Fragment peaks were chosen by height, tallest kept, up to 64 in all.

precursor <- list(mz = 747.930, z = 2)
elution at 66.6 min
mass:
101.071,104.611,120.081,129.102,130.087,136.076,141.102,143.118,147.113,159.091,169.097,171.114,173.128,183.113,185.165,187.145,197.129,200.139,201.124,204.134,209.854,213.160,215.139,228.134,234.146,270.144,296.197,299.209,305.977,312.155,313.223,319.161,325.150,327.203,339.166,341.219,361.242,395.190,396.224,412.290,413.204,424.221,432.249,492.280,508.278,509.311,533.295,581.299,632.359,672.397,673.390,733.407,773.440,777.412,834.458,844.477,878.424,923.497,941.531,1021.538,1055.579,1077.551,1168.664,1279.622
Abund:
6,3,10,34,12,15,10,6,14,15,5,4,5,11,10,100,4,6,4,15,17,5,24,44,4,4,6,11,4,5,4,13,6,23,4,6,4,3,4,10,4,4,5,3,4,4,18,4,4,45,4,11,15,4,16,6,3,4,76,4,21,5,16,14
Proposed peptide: AGVVLNPATPVDTIK
Match confidence: 99%
Next best: n/a
Molecular formula: C67H115N17O21; Monoisotopic mass: 1493.8453 Da; Backbone bonds with an ion: 9 of 14; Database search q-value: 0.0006; Organism: Clostridioides difficile; Neutral mass: 1493.845 Da; Stretches of unproven order: A1-V3, P10-D12, T13-I14
Annotated peaks: 101.071: a2 | 129.102: y1-H2O | 130.087: y1-NH3 | 147.113: y1 | 200.139: a3 | 228.134: b3 | 270.144: internal PAT | 299.209: a4 | 312.155: internal PVD | 327.203: b4 | 361.242: y3 | 396.224: internal LNPA | 413.204: internal TPVD | 672.397: y6 | 773.440: y7 | 844.477: y8 | 941.531: y9 | 1055.579: y10 | 1168.664: y11

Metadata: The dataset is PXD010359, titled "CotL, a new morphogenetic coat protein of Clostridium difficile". The sample was sourced from Clostridioides difficile 630. Sample details: strain: 630; material: spores; extract: total spore proteins, urea 8 M. Digested with trypsin. Note that the data were acquired on Q Exactive HF with HCD fragmentation.